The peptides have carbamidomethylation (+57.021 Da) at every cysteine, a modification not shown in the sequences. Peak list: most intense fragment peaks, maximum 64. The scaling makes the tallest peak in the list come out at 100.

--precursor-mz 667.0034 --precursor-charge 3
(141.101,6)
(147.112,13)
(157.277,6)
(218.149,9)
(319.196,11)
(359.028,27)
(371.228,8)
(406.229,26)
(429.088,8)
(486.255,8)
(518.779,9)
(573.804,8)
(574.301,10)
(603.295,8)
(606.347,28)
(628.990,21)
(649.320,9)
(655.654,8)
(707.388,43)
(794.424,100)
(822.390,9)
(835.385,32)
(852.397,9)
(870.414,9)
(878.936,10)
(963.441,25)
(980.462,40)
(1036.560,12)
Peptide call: KLEDYGEQK[GG]STSISTAK
How sure: 99%
Modifications: a diglycine remnant of ubiquitin on K9; Formula: C84H139N23O33; Monoisotopic mass: 1997.9906 Da; Precursor error: -1.1 ppm; Source protein: DNA polymerase epsilon catalytic subunit A (Pole, Q9WVF7); Measured neutral mass: 1997.988 Da; Order not shown by the fragments: K1-E3, G6-E7, S12-I13
Assignments: 147.112 = y1; 218.149 = y2; 319.196 = y3; 371.228 = b3; 406.229 = y4; 486.255 = b4; 518.779 = y9(2+); 573.804 = y10-H2O(2+); 574.301 = y10-NH3(2+); 603.295 = b9(2+); 606.347 = y6; 649.320 = b5; 707.388 = y7; 794.424 = y8; 835.385 = b7; 870.414 = y15-H2O(2+); 963.441 = b8; 1036.560 = y9

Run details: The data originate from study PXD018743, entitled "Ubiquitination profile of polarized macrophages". Sample species: Mus musculus. Conditions of this sample: material: macrophages; treatment: vehicle (PBS); extract: K-ε-GG ubiquitin remnant peptide enrichment. Digest: trypsin. Note that the data were acquired on Q Exactive with HCD fragmentation.